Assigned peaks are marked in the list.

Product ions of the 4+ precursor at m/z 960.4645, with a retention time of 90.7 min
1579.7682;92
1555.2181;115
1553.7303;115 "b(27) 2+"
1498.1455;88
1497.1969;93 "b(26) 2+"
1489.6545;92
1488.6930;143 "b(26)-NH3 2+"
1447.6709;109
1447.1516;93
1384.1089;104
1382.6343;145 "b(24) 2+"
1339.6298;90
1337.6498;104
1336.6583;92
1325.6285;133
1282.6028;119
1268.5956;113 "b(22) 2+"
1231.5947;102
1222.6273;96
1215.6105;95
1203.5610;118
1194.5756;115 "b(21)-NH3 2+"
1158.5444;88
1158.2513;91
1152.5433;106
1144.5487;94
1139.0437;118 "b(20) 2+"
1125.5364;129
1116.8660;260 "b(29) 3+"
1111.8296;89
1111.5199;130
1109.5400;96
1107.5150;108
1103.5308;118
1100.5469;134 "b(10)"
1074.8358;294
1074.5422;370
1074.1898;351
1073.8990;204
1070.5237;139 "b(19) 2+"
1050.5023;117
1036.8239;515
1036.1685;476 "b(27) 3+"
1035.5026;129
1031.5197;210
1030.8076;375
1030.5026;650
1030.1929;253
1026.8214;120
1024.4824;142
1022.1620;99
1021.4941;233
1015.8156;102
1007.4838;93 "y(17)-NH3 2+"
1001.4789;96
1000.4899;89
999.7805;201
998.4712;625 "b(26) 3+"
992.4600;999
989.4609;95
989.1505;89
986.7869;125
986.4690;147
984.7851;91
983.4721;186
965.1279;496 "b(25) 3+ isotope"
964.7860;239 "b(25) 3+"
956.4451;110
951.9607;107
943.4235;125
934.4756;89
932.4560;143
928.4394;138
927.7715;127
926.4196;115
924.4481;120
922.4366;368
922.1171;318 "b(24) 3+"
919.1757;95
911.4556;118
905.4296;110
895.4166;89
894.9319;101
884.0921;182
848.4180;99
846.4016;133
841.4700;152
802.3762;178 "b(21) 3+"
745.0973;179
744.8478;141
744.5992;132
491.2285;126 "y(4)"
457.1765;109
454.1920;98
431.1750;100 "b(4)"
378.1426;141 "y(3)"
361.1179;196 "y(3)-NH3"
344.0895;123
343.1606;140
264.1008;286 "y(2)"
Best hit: SIDDLEEKVAHAKEENLSMHQMLDQTLLELNNM
Assignment confidence: strong, 90%
Formula: C161H264N44O58S3
Monoisotopic mass: 3837.8223 Da
Observed mass: 3837.829 Da

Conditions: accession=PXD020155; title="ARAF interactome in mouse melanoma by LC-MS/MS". The sample is from Mus musculus. The study asks which proteins bind ARAF in NRAS-mutated mouse melanoma cells. Endogenous ARAF was immunoprecipitated from ARAF-only cells (BRAF and CRAF double knockout, 5 replicates) and from control cells with shRNA knockdown of ARAF (4 replicates). The immune complexes were compared by label-free quantitative LC-MS/MS. The sample: strain: NRAS-mutated mouse melanoma cells; material: cultured melanoma cells; medium: HAM F-12 with 10% fetal bovine serum; extract: anti-ARAF immunoprecipitation, on-bead tryptic digest. Enzyme: trypsin. Fragmentation was carried out by HCD, with Q Exactive HF-X as the instrument.